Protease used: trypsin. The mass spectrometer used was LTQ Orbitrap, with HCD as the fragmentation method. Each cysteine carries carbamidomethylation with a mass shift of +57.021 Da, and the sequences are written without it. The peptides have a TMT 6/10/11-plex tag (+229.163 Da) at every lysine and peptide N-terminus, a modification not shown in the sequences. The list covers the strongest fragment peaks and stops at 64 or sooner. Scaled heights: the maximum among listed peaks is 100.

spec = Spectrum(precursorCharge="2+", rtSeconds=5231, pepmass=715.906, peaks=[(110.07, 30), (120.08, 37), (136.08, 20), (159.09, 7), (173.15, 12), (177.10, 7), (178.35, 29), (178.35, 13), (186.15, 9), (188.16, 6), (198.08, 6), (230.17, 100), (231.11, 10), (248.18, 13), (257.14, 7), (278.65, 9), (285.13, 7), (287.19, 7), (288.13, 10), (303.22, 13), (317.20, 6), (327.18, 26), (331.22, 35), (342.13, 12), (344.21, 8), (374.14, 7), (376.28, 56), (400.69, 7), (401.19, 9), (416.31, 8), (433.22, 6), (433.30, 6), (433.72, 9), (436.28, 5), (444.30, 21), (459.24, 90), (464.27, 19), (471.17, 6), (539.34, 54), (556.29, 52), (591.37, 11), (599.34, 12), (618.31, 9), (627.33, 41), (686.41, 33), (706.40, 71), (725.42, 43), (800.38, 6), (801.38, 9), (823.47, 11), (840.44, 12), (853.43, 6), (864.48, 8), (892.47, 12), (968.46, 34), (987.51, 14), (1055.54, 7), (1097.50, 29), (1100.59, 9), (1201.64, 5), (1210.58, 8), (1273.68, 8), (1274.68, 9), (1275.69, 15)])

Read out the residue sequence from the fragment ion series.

A neutral mass of 1429.797 Da follows from the precursor at m/z 715.906 with charge 2+.

y series, C-terminal end first, starting from the mass of water plus a proton (19.018):
y1 376.28: +357.26 = K(+229.16)
y2 539.34: +163.06 = Y
y3 725.42: +186.08 = W
y4 840.44: +115.02 = D
y5 987.51: +147.07 = F
y6 1100.59: +113.08 = L/I
Remaining mass between the last y ion and MH+: 330.21 = T with the terminal +229.16

b series | from N-terminus | start H+ (1.007):
b1 331.22: +330.21 = T with the terminal +229.16
b2 444.30: +113.08 = L/I
b3 591.37: +147.07 = F
b4 706.40: +115.03 = D
b5 892.47: +186.07 = W
b6 1055.54: +163.07 = Y
Final b -> MH+ less water: 357.25 = K(+229.16)

The matched peptide reads TLFDWYK and has a calculated mass of 1429.801 Da. Telling L from I takes more than these masses.

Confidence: 99%
Ion assignments: immonium F = 120.08 | immonium Y = 136.08 | immonium W = 159.09 | intact tag = 230.17 | a1 = 303.22 | b1 = 331.22 | y1 = 376.28 | a2 = 416.31 | b2 = 444.30 | y2 = 539.34 | b3 = 591.37 | b4 = 706.40 | y3 = 725.42 | y4 = 840.44 | a5 = 864.48 | b5 = 892.47 | y5 = 987.51 | b6 = 1055.54 | y6 = 1100.59